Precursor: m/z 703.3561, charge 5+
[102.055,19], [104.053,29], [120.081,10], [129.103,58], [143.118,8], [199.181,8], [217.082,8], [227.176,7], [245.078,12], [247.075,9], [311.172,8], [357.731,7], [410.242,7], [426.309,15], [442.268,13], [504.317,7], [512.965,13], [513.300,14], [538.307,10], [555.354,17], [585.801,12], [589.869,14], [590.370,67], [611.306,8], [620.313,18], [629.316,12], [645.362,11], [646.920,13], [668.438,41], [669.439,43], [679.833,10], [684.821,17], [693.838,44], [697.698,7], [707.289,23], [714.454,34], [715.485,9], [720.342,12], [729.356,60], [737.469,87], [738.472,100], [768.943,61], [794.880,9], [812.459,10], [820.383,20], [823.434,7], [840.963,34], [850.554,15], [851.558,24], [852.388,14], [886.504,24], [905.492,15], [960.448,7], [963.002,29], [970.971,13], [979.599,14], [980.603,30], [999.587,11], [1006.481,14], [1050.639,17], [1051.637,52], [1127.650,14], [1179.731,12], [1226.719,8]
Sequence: VGKDGIHGATFSSEAMDEGSPAAAVQIGDPITQKK
ID confidence: 90%
Chemical formula: C150H242N42O53S | Monoisotopic mass: 3511.7253 Da | Precursor mass error: +5.3 ppm | Matched intensity: 44% | Backbone bonds with an ion: 15 of 34 | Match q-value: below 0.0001 | Protein: Phosphoribosylformylglycinamidine synthase subunit PurL (purL, Q6M0T9) | Protein positions: 453-487 | Observed mass: 3511.744 Da | Order taken from the database: V1-S12, P21-A24, G28-D29, P30-I31, T32-K35
Marked peaks:
[102.055,19] <E immonium>, [104.053,29] <M immonium>, [120.081,10] <F immonium>, [129.103,58] <a2>, [143.118,8] <unknown>, [199.181,8] <unknown>, [217.082,8] <internal SE>, [227.176,7] <unknown>, [245.078,12] <internal DE>, [247.075,9] <internal MD>, [311.172,8] <internal PAAA>, [357.731,7] <y6^2>, [410.242,7] <internal PAAAV>, [426.309,15] <unknown>, [442.268,13] <unknown>, [504.317,7] <y4>, [512.965,13] <y15^3>, [513.300,14] <y15^3+i>, [538.307,10] <unknown>, [555.354,17] <unknown>, [585.801,12] <b12^2>, [589.869,14] <unknown>, [590.370,67] <unknown>, [611.306,8] <unknown>, [620.313,18] <b13-18^2>, [629.316,12] <b13^2>, [645.362,11] <unknown>, [646.920,13] <unknown>, [668.438,41] <unknown>, [669.439,43] <unknown>, [679.833,10] <unknown>, [684.821,17] <unknown>, [693.838,44] <b14^2>, [697.698,7] <unknown>, [707.289,23] <unknown>, [714.454,34] <y6>, [715.485,9] <unknown>, [720.342,12] <unknown>, [729.356,60] <b15^2>, [737.469,87] <unknown>, [738.472,100] <unknown>, [768.943,61] <y15^2>, [794.880,9] <b16^2>, [812.459,10] <y16^2>, [820.383,20] <unknown>, [823.434,7] <unknown>, [840.963,34] <y17^2>, [850.554,15] <unknown>, [851.558,24] <unknown>, [852.388,14] <b17^2>, [886.504,24] <y8>, [905.492,15] <y18^2>, [960.448,7] <unknown>, [963.002,29] <y19^2>, [970.971,13] <unknown>, [979.599,14] <unknown>, [980.603,30] <unknown>, [999.587,11] <y9>, [1006.481,14] <unknown>, [1050.639,17] <unknown>, [1051.637,52] <unknown>, [1127.650,14] <y10>, [1179.731,12] <unknown>, [1226.719,8] <y11>

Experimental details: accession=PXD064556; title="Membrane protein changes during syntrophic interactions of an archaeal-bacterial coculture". The study's record names Nitratidesulfovibrio vulgaris str. Hildenborough and Methanococcus maripaludis S2. The sample: treatment: monoculture; material: whole cells; medium: CCMA medium, anaerobic, 37 °C; time: stationary phase. Proteins were subjected to digestion with trypsin. The measurements used Orbitrap Exploris 480 as the mass spectrometer and HCD for fragmentation.